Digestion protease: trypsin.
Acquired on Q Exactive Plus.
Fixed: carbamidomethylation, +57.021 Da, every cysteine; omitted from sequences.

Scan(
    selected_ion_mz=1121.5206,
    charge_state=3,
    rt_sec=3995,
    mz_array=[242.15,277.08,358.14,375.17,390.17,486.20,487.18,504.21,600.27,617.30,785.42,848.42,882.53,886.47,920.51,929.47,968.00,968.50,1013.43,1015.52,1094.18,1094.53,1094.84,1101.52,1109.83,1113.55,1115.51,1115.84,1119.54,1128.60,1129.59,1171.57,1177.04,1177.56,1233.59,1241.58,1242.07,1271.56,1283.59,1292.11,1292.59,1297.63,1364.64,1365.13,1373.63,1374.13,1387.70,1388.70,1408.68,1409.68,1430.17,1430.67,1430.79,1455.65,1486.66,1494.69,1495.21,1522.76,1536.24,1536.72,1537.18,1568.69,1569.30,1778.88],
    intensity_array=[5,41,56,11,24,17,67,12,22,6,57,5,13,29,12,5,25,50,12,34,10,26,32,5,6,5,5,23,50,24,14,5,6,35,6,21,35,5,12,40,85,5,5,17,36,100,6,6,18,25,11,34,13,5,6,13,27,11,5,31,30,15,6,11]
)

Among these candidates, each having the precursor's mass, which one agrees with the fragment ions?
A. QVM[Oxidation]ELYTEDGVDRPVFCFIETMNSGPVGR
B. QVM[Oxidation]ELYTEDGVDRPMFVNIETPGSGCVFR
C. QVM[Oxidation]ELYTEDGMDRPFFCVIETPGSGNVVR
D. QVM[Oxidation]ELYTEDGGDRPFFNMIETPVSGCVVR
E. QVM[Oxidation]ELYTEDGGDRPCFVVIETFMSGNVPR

Answer: C
Matched ions (b and y): 10 for A, 10 for B, 17 for C, 10 for D and 10 for E.

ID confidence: confident
Peaks accounted for:
277.08,M[Oxidation]E internal
358.14,b3-17
375.17,b3
390.17,M[Oxidation]EL internal
486.20,b4-18
487.18,b4-17
504.21,b4
600.27,b5-17
617.30,b5
785.42,y8
886.47,y9
968.00,y17^2
968.50,y17^2 iso1
1015.52,y10
1115.51,precursor-18^3
1115.84,precursor-17^3
1119.54,y20^2
1128.60,y11
1177.04,y21^2
1241.58,y22^2
1242.07,y22^2 iso1
1283.59,y23-17^2
1292.11,y23^2
1365.13,y24-17^2
1373.63,y24^2
1374.13,y24^2 iso1
1387.70,y13
1388.70,y13 iso1
1430.17,y25^2
1430.67,y25^2 iso1
1486.66,b26-18^2
1494.69,y26^2
1778.88,y16